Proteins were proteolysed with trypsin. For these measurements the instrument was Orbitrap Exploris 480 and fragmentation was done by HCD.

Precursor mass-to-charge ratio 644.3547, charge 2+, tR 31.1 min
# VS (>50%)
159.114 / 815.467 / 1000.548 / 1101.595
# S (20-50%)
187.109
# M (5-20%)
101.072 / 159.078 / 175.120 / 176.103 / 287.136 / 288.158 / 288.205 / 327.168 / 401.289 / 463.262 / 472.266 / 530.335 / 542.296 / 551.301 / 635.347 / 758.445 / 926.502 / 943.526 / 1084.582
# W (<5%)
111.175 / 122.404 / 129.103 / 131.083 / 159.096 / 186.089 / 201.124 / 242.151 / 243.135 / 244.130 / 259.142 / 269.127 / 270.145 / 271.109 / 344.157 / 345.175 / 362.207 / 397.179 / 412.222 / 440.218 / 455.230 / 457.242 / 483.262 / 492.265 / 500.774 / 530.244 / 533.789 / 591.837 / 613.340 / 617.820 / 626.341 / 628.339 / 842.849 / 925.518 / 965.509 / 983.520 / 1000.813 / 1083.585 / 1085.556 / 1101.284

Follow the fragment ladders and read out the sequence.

The precursor at m/z 644.3547, charge 2+, has a neutral mass of 1286.695 Da.

y fragments, read from the C-terminus, starting with one water and one proton (19.018):
y1 175.120: +156.102 = R
y2 288.205: +113.085 = L/I
y3 401.289: +113.084 = L/I
y4 530.335: +129.046 = E
y6 758.445: +228.110 = a gap that fits D + L/I, or E + V, or M + P (order open)
y7 815.467: +57.022 = G
y8 943.526: +128.059 = Q
y9 1000.548: +57.022 = G
y10 1101.595: +101.047 = T
MH+ minus the last y ion: 186.11 = a gap that fits S + V (order open)

b series (read from the N-terminus; start 1.007, a proton):
b2 187.109: +186.102 = a gap that fits S + V (order open)
b3 288.158: +101.049 = T
b4 345.175: +57.017 = G

Together the steps give [186.102]TGQG[228.110]ELLR, with each open stretch written as its mass. L stands for leucine or isoleucine, which have the same mass.

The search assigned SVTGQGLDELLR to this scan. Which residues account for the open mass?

SV accounts for the 186.102 gap (calc. 186.100).
LD accounts for the 228.110 gap (calc. 228.111).
Whole peptide: calculated 1286.683 Da, measured 1286.695.

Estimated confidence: confident, 99%
Peak assignments:
815.467 y_7
159.114 a_2
1101.595 y_10
1000.548 y_9
187.109 b_2
943.526 y_8
530.335 y_4
287.136 int TGQ
758.445 y_6
288.158 b_3
463.262 y_8-H2O^2
175.120 y_1
101.072 immonium Q
542.296 y_10-H2O^2
926.502 y_8-NH3
401.289 y_3
159.078 int TG
551.301 y_10^2
635.347 p-H2O^2
288.205 y_2
472.266 y_8^2
327.168 b_4-H2O
983.520 y_9-NH3
186.089 int GQ
455.230 b_5-H2O
492.265 y_9-NH3^2
1083.585 y_10-H2O
344.157 int TGQG
243.135 int EL
131.083 int TG-CO
925.518 y_8-H2O
500.774 y_9^2
270.145 b_3-H2O
269.127 int TGQ-H2O
345.175 b_4
628.339 y_5-NH3
201.124 int VT